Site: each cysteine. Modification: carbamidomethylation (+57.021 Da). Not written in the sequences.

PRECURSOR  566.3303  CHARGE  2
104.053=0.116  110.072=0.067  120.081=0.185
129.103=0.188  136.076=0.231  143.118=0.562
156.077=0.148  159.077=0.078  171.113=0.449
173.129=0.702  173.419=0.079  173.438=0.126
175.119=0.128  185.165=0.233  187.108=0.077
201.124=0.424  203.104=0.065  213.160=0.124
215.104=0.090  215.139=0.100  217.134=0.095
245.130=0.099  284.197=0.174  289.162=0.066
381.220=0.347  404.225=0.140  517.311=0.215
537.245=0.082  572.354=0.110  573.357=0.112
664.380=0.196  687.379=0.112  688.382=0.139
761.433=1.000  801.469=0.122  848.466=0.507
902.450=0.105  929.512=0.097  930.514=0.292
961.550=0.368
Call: AVLSPFLTQR (0.99)
Mods: none; Chemical formula: C52H86N14O14; Theoretical neutral mass: 1130.6448 Da; Precursor error: +1.1 ppm; Explained intensity: 71%; Backbone bonds with an ion: 7 of 9; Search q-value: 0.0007; Measured neutral mass: 1130.646 Da; Order not fixed by the main ion series: A1-V2, T8-Q9
What each peak is: 175.119 [y1 +R]; 404.225 [y3 +TQ]; 517.311 [y4 +L]; 664.380 [y5 +F]; 761.433 [y6 +P]; 381.220 [y6++]; 848.466 [y7 +S]; 961.550 [y8 +L]; 171.113 [b2 +AV]; 284.197 [b3 +L]; 143.118 [a2]; 173.129 [int. LS-CO]; 185.165 [int. VL-CO]; 201.124 [int. LS]; 213.160 [int. VL]; 215.139 [int. LT]; 217.134 [int. PF-CO]; 245.130 [int. PF]; 120.081 [imm(F)]

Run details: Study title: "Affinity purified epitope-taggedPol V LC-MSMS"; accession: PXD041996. Sample origin: Arabidopsis thaliana. The digest was prepared with trypsin. Instrument: Q Exactive, HCD.